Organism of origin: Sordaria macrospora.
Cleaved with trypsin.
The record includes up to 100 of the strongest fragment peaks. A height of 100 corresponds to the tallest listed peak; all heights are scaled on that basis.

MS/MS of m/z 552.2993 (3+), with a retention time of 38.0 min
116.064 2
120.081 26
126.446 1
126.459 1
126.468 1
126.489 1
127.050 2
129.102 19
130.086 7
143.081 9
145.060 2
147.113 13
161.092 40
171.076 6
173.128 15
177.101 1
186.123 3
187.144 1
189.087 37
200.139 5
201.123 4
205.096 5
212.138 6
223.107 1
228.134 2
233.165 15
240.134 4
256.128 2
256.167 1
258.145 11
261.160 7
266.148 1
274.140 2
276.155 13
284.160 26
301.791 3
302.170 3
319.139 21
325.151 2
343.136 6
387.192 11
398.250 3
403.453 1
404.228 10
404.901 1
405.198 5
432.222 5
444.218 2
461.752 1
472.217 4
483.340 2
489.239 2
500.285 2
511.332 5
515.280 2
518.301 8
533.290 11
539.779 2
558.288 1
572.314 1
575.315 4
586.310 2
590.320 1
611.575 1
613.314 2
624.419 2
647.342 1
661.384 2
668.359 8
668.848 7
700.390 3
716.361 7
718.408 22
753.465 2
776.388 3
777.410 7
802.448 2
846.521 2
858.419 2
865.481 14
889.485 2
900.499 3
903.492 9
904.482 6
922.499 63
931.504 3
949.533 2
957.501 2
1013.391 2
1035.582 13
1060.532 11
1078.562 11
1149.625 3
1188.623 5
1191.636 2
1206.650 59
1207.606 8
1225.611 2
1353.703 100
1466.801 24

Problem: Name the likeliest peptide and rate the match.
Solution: TSIFGNLGFGKKEEK
Assignment confidence: very high, 99%

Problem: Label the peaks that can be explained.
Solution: 1353.703 = y12, 922.499 = y8, 1206.650 = y11, 161.092 = a2, 189.087 = b2, 284.160 = b3-H2O, 120.081 = immonium F, 1466.801 = y13, 718.408 = y6, 319.139 = int(FGN), 129.102 = y1-H2O, 173.128 = int(SI-CO), 233.165 = int(IF-CO), 865.481 = y7, 276.155 = y2, 147.113 = y1, 1035.582 = y9, 533.290 = y4, 258.145 = y2-H2O, 668.359 = y12-H2O++, 777.410 = y14++, 130.086 = y1-NH3, 716.361 = b7-NH3, 668.848 = y12-NH3++, 261.160 = int(IF), 904.482 = y8-H2O, 171.076 = b2-H2O, 432.222 = int(IFGN), 405.198 = y3, 205.096 = int(FG), 200.139 = int(NL-CO), 575.315 = y10++, 201.123 = int(SI), 186.123 = int(GK), 1149.625 = y10, 700.390 = y6-H2O, 302.170 = b3, 228.134 = int(NL), 515.280 = y4-H2O, 661.384 = y5, 177.101 = int(FG-CO), 461.752 = y8++

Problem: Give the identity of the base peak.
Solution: m/z 1353.703 represents y12, namely the last 12 residues (FGNLGFGKKEEK), charge 1+.

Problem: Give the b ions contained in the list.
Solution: b2 and b3.

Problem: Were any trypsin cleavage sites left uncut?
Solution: 2 found, after K11 and K12.

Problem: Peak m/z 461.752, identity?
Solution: At m/z 461.752 the ion is y8++, which denotes the last 8 residues (GFGKKEEK), charge 2+.